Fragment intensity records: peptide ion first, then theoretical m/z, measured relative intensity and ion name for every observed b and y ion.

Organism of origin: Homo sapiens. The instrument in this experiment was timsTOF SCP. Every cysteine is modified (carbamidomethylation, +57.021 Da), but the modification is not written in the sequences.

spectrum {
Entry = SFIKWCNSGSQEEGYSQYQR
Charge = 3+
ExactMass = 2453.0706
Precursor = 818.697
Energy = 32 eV
235.108 [206] <b2>
297.653 [107] <y4++>
303.178 [212] <y2>
341.169 [117] <y5++>
348.192 [255] <b3>
411.702 [76] <b6++>
422.701 [135] <y6++>
451.212 [183] <y7++>
466.241 [377] <y3>
468.723 [108] <b7++>
476.287 [157] <b4>
512.239 [141] <b8++>
515.733 [140] <y8++>
540.750 [33] <b9++>
580.254 [140] <y9++>
584.266 [92] <b10++>
594.299 [383] <y4>
644.284 [228] <y10++>
648.296 [161] <b11++>
662.366 [239] <b5>
681.331 [1000] <y5>
687.800 [213] <y11++>
712.817 [246] <b12++>
716.310 [53] <y12++>
759.826 [79] <y13++>
777.338 [363] <b13++>
805.849 [170] <b14++>
816.848 [108] <y14++>
822.397 [392] <b6>
844.395 [417] <y6>
887.380 [125] <b15++>
896.863 [26] <y15++>
901.416 [985] <y7>
930.896 [85] <b16++>
936.440 [121] <b7>
989.903 [167] <y16++>
994.926 [128] <b17++>
1023.472 [86] <b8>
1030.459 [363] <y8>
1053.950 [144] <y17++>
1076.458 [120] <b18++>
1080.493 [278] <b9>
1110.492 [115] <y18++>
1159.501 [197] <y9>
1167.525 [105] <b10>
1287.560 [26] <y10>
1295.584 [37] <b11>
1374.592 [35] <y11>
1424.626 [14] <b12>
1553.669 [55] <b13>
}

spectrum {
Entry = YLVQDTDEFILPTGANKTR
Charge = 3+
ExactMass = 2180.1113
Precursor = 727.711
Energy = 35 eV
276.167 [305] <y2>
277.155 [761] <b2>
376.223 [507] <b3>
404.262 [385] <y3>
422.735 [559] <y8++>
479.277 [371] <y9++>
504.282 [42] <b4>
518.305 [94] <y4>
589.342 [117] <y5>
609.354 [225] <y11++>
619.309 [239] <b5>
646.363 [249] <y6>
673.875 [202] <y12++>
720.356 [301] <b6>
731.388 [277] <y13++>
747.411 [362] <y7>
835.383 [146] <b7>
839.426 [193] <y15++>
844.464 [1000] <y8>
903.455 [277] <y16++>
952.989 [385] <y17++>
953.483 [418] <b17++>
957.548 [150] <y9>
1009.531 [221] <y18++>
1070.632 [225] <y10>
1111.494 [113] <b9>
1217.700 [99] <y11>
}

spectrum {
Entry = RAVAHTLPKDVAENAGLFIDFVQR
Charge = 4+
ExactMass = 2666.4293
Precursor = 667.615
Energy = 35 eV
303.178 [179] <y2>
318.682 [1000] <b6++>
327.214 [453] <b3>
398.251 [308] <b4>
402.246 [564] <y3>
535.310 [256] <b5>
664.341 [359] <y5>
694.886 [410] <b13++>
749.442 [496] <b7>
751.907 [436] <b14++>
777.425 [197] <y6>
787.426 [222] <b15++>
847.431 [496] <y15++>
924.494 [376] <y7>
}

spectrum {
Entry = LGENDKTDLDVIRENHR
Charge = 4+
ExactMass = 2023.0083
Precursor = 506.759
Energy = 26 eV
379.688 [507] <b7++>
412.728 [416] <y6++>
414.198 [48] <b4>
426.221 [280] <y3>
462.262 [1000] <y7++>
519.776 [411] <y8++>
576.318 [483] <y9++>
633.831 [256] <y10++>
684.355 [295] <y11++>
748.402 [145] <y12++>
758.368 [101] <b7>
805.916 [464] <y13++>
862.937 [416] <y14++>
873.395 [246] <b8>
}

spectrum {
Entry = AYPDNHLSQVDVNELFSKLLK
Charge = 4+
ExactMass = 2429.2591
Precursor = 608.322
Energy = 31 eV
260.197 [1000] <y2>
373.281 [266] <y3>
489.305 [702] <y8++>
501.376 [787] <y4>
588.408 [383] <y5>
735.476 [404] <y6>
848.560 [255] <y7>
977.603 [213] <y8>
992.547 [266] <y17++>
}

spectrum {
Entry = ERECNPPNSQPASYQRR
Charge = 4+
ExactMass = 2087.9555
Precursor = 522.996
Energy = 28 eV
286.151 [175] <b2>
355.191 [311] <y5++>
390.709 [200] <y6++>
415.194 [275] <b3>
439.236 [1000] <y7++>
459.279 [211] <y3>
499.211 [157] <b8++>
503.265 [186] <y8++>
546.781 [221] <y9++>
575.224 [168] <b4>
603.802 [393] <y10++>
622.342 [375] <y4>
652.329 [493] <y11++>
689.267 [421] <b5>
700.855 [207] <y12++>
709.374 [157] <y5>
734.318 [114] <b13++>
780.411 [32] <y6>
877.464 [161] <y7>
}

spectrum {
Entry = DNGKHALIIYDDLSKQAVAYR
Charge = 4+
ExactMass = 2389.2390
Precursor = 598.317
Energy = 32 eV
276.630 [931] <b5++>
287.099 [397] <b3>
312.148 [794] <b6++>
338.182 [374] <y2>
354.195 [550] <y6++>
368.690 [397] <b7++>
409.219 [618] <y3>
418.243 [450] <y7++>
425.233 [435] <b8++>
461.759 [702] <y8++>
508.288 [466] <y4>
552.253 [412] <b5>
575.814 [504] <y10++>
579.325 [76] <y5>
623.290 [702] <b6>
633.328 [420] <y11++>
678.333 [412] <b12++>
707.383 [550] <y6>
714.859 [550] <y12++>
736.374 [1000] <b7>
771.402 [786] <y13++>
778.391 [321] <b14++>
835.478 [328] <y7>
849.458 [374] <b8>
884.486 [305] <y15++>
906.468 [389] <b16++>
922.510 [473] <y8>
988.534 [618] <y17++>
1035.595 [69] <y9>
}

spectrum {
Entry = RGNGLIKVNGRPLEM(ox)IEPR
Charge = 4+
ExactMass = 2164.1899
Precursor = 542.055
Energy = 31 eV
272.172 [576] <y2>
328.173 [277] <b3>
370.232 [320] <b7++>
385.194 [985] <b4>
401.214 [112] <y3>
419.767 [317] <b8++>
498.278 [1000] <b5>
505.299 [69] <b10++>
514.298 [63] <y4>
578.811 [101] <y9++>
583.349 [75] <b11++>
607.322 [150] <y10++>
611.362 [369] <b6>
661.334 [147] <y5>
664.343 [196] <y11++>
713.877 [228] <y12++>
739.457 [144] <b7>
752.939 [248] <b14++>
777.925 [242] <y13++>
790.376 [170] <y6>
834.467 [69] <y14++>
903.460 [179] <y7>
919.519 [130] <y16++>
976.541 [182] <y17++>
1000.513 [107] <y8>
1156.614 [75] <y9>
}

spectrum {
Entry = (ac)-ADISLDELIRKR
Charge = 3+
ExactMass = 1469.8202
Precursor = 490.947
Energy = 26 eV
229.082 [186] <b2>
303.214 [189] <y2>
342.166 [335] <b3>
343.245 [229] <y5++>
407.767 [238] <y6++>
429.198 [189] <b4>
459.315 [32] <y3>
465.280 [215] <y7++>
521.822 [613] <y8++>
565.338 [971] <y9++>
572.399 [186] <y4>
621.880 [476] <y10++>
679.394 [1000] <y11++>
685.483 [135] <y5>
}

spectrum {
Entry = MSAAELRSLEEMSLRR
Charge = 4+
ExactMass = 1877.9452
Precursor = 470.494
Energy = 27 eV
266.172 [967] <y4++>
290.117 [878] <b3>
331.692 [400] <y5++>
396.213 [378] <y6++>
444.304 [611] <y3>
460.735 [444] <y7++>
531.336 [456] <y4>
544.774 [878] <b10++>
560.793 [378] <y9++>
662.377 [256] <y5>
695.385 [1000] <y11++>
791.419 [100] <y6>
795.425 [422] <y13++>
1033.546 [456] <y8>
}